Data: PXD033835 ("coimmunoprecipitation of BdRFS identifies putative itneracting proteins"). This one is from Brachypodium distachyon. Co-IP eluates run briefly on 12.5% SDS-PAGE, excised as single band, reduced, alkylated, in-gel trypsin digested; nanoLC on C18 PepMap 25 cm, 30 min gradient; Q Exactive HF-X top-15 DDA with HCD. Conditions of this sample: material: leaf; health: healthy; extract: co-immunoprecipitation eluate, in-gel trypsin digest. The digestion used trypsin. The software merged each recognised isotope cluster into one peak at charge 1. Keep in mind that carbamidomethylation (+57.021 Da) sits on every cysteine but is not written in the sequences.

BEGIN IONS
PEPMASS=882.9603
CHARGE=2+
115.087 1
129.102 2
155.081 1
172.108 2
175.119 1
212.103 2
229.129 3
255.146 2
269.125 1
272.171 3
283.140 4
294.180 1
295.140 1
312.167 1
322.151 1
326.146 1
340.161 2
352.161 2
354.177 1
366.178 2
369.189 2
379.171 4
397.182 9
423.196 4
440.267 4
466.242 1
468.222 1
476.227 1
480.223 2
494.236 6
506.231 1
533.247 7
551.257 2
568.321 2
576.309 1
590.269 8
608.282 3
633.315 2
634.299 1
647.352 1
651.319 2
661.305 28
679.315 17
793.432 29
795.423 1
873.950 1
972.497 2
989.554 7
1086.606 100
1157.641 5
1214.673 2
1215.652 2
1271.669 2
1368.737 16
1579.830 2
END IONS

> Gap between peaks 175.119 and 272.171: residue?
The difference is 97.052, which corresponds to proline (P), residue mass 97.053.

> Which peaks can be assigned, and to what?
y1 (175.12), y2 (272.17), y6 (568.32), y9 (793.43), y11 (989.55), y12 (1086.61), y13 (1157.64), y14 (1214.67), y16 (1368.74), y19 (1579.83), b4 (283.14), b5 (340.16), b6 (397.18), b7 (494.24), b8 (551.26), b9 (608.28), b10 (679.32), b13 (972.50), y2-NH3 (255.15), b5-H2O (322.15), b6-H2O (379.17), b7-H2O (476.23), b8-H2O (533.25), b9-H2O (590.27), b10-H2O (661.31), a5 (312.17), a6 (369.19), a7 (466.24), a10 (651.32), p-H2O²⁺ (873.95), internal GP (155.08), internal GGP (212.10), internal GGPG (269.13), internal PPV (294.18), internal PGAGA (354.18), internal PGGPG (366.18), internal PGGPGG (423.20)

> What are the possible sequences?
AGGPGGPGGAPPVPGAGAPAPR
Est. probability: 99%